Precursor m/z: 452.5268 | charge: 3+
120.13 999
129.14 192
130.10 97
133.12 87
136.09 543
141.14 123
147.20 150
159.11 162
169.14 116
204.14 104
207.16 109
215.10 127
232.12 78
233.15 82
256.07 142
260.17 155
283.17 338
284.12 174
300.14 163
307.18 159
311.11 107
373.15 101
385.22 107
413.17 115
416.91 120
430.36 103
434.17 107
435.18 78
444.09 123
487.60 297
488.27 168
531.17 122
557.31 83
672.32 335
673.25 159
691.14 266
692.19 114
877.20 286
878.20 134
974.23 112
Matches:
* FYAPWC(cam)SHC(cam)K: 99%
Mods: carbamidomethylation on C6 and carbamidomethylation on C9
Bond coverage: 8 of 9
Measured neutral mass: 1354.559 Da
Interpreted peaks:
120.13 → F immonium
136.09 → Y immonium
147.20 → y1
159.11 → W immonium
283.17 → a2
307.18 → y2
311.11 → b2
413.17 → b6 2+
444.09 → y3
487.60 → y7 2+
531.17 → y4
691.14 → y5
692.19 → y5 isotope
877.20 → y6
878.20 → y6 isotope
974.23 → y7

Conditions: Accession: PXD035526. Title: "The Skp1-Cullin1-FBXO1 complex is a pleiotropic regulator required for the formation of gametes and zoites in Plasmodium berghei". Species of origin: Plasmodium berghei anka. Sample details: strain: ANKA; extract: anti-HA co-immunoprecipitation. MS2 resolution: low (0.5 m/z tolerance).